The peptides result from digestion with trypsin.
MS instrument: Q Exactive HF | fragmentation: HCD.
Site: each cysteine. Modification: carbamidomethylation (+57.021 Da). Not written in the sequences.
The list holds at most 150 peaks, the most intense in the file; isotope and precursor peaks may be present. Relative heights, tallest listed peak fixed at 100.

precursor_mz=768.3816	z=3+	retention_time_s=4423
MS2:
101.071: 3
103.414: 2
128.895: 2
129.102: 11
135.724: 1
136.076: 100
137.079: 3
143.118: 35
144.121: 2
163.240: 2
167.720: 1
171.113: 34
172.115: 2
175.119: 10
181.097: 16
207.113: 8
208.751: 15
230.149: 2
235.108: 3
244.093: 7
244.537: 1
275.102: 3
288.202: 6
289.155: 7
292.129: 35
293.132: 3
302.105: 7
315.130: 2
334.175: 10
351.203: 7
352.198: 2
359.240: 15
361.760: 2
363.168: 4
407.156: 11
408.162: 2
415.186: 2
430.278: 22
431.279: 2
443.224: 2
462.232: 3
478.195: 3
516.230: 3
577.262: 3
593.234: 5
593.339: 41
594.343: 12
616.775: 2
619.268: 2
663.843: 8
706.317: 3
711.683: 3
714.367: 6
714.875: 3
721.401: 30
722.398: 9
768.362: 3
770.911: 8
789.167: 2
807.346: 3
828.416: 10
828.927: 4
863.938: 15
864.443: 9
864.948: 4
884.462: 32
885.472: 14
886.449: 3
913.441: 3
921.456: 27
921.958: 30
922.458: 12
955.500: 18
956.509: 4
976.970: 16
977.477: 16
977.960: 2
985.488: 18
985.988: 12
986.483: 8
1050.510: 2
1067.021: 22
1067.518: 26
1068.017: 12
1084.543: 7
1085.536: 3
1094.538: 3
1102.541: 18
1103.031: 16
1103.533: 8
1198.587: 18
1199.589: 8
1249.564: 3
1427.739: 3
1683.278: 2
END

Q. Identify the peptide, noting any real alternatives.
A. VAYQDADLTKNEAYQYAALR [99%]

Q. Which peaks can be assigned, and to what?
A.
175.119 y1
288.202 y2
359.240 y3
430.278 y4
593.339 y5
721.401 y6
884.462 y7
955.500 y8
1084.543 y9
1198.587 y10
663.843 y11 2+
1427.739 y12
714.367 y12 2+
770.911 y13 2+
828.416 y14 2+
863.938 y15 2+
921.456 y16 2+
985.488 y17 2+
1067.021 y18 2+
711.683 y18 3+
1102.541 y19 2+
171.113 b2
334.175 b3
462.232 b4
577.262 b5
976.970 y17-NH3 2+
143.118 a2
207.113 AY-CO internal
230.149 TK internal
235.108 AY internal
244.093 QD internal
292.129 YQ internal
315.130 QDA internal
363.168 AYQ internal
407.156 YQD internal
415.186 DADL internal
443.224 KNEA internal
478.195 AYQD internal
101.071 Imm-Q
136.076 Imm-Y
137.079 Imm-Y isotope
144.121 a2 isotope
172.115 b2 isotope
293.132 YQ internal isotope
408.162 YQD internal isotope
431.279 y4 isotope
594.343 y5 isotope
714.875 y12 2+ isotope
722.398 y6 isotope
864.443 y15 2+ isotope
864.948 y15 2+ 2nd isotope
885.472 y7 isotope
921.958 y16 2+ isotope
922.458 y16 2+ 2nd isotope
956.509 y8 isotope
977.477 y17-NH3 2+ isotope
985.988 y17 2+ isotope
986.483 y17 2+ 2nd isotope
1067.518 y18 2+ isotope
1068.017 y18 2+ 2nd isotope
1199.589 y10 isotope